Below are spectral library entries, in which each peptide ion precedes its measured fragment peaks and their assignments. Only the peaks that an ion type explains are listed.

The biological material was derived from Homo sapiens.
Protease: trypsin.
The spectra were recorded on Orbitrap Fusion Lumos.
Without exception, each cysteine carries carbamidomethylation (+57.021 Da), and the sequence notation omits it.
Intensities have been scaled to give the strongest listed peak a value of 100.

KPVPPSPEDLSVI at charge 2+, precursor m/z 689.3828
132.102[17] [y1] 159.113[13] [internal SV-CO] 169.133[8] [internal PV-CO] 173.128[16] [internal LS-CO]
187.107[15] [internal SV] 197.127[8] [internal PV] 201.123[16] [internal LS] 226.153[8] [b2]
231.170[28] [y2] 307.212[20] [b3-H2O] 325.223[50] [b3] 342.130[21] [internal PED]
474.242[9] [b9 2+] 530.782[18] [b10 2+] 565.296[18] [b11-H2O 2+] 574.303[20] [b11 2+]
606.364[14] [b6] 614.824[10] [b12-H2O 2+] 623.266[32] [internal PPSPED] 832.470[8] [b8]
947.485[36] [b9] 1053.538[16] [y10] 1060.563[29] [b10] 1129.585[100] [b11-H2O]
1147.595[78] [b11] 1246.663[17] [b12]
Confidence in the match: firm

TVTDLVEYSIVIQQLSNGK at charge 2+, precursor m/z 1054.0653
173.129[42] [a2] 201.123[36] [b2] 302.172[29] [b3] 405.210[32] [y4]
417.199[34] [b4] 512.271[53] [b5-H2O] 530.283[65] [b5] 611.348[36] [b6-H2O]
646.349[43] [y6] 757.397[43] [y7-NH3] 774.406[58] [y7] 887.487[56] [y8]
986.558[45] [y9] 1099.643[45] [y10] 1186.665[67] [y11] 1349.741[100] [y12]
1478.775[96] [y13]
Confidence in the match: firm

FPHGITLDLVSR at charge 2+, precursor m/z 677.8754
120.080[22] [Imm-F] 129.112[5] [Imm-R] 175.118[18] [y1] 217.132[13] [a2]
245.127[10] [b2] 364.177[10] [b3-H2O] 382.188[9] [b3] 474.300[24] [y4]
555.816[100] [y10 2+] 595.329[8] [y11-H2O 2+] 702.419[10] [y6] 803.457[33] [y7]
916.537[21] [y8] 973.565[86] [y9] 1110.620[32] [y10]
Confidence in the match: firm

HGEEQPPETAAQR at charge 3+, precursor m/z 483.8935
175.119[17] [y1] 195.088[18] [b2] 374.212[9] [y3] 386.700[13] [y7 2+]
435.227[65] [y8 2+] 445.253[12] [y4] 453.173[23] [b4] 478.225[11] [precursor-NH3 3+]
546.300[50] [y5] 563.217[11] [b5-H2O] 564.206[15] [b5-NH3] 581.232[100] [b5]
657.326[14] [y6-H2O] 675.340[34] [y6] 754.378[16] [y7-H2O] 772.393[94] [y7]
Confidence in the match: firm

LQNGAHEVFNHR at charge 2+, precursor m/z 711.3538
175.118[79] [y1] 225.121[18] [b2-NH3] 242.148[59] [b2] 243.108[24] [internal QN]
356.189[18] [b3] 573.283[51] [y4] 590.779[41] [y10 2+] 646.288[23] [y11-NH3 2+]
672.353[59] [y5] 702.838[49] [precursor-NH3 2+] 801.393[86] [y6] 849.408[23] [b8]
938.451[97] [y7] 1066.508[52] [y9] 1180.545[100] [y10]
Confidence in the match: firm